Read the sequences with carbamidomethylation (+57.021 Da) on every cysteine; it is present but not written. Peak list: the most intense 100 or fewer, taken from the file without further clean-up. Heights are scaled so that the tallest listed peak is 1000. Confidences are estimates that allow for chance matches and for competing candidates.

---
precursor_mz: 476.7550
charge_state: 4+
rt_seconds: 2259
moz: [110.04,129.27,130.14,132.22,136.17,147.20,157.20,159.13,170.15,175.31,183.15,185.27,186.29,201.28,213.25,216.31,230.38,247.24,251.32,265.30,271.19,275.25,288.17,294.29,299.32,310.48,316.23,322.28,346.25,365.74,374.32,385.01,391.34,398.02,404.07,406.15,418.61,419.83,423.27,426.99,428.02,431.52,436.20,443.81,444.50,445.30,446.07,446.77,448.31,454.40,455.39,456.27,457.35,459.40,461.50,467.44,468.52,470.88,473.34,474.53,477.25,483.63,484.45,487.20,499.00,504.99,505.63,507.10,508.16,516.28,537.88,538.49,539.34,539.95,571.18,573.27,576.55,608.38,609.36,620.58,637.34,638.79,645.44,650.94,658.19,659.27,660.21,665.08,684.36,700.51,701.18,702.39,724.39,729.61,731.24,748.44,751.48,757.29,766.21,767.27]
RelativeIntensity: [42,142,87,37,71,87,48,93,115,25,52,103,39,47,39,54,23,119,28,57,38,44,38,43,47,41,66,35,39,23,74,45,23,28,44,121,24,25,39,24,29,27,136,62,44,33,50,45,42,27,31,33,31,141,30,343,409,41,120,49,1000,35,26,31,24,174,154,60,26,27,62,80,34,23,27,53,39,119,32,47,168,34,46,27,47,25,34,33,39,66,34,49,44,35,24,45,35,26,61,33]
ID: EYVIALHM(+15.99)TTAGKPTQK, probability 0.99
Precursor error: +1.9 ppm
Bonds covered: 9 of 16
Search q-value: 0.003
Protein: Recoverin (Rcvrn, P34057)
Location: 85-101
Protein's organism: Mus musculus
Ions assigned:
147.20	y1
275.25	y2
473.34	y4
729.61	y7
539.95	y10^2
608.38	y11^2
665.08	y12^2
700.51	y13^2
467.44	y13^3
537.88	b9^2
129.27	y1-18
455.39	y4-18
456.27	y4-17
110.04	immonium H
136.17	immonium Y
474.53	y4+i

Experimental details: The sample was obtained from Mus musculus. Sample conditions: material: retina; genotype: RhoP23H/WT heterozygous; health: retinitis pigmentosa model (autosomal dominant). Proteolytic enzyme: trypsin. Acquisition details: instrument Orbitrap Fusion Lumos, fragmentation HCD. Fragment m/z values are accurate only to about 0.5.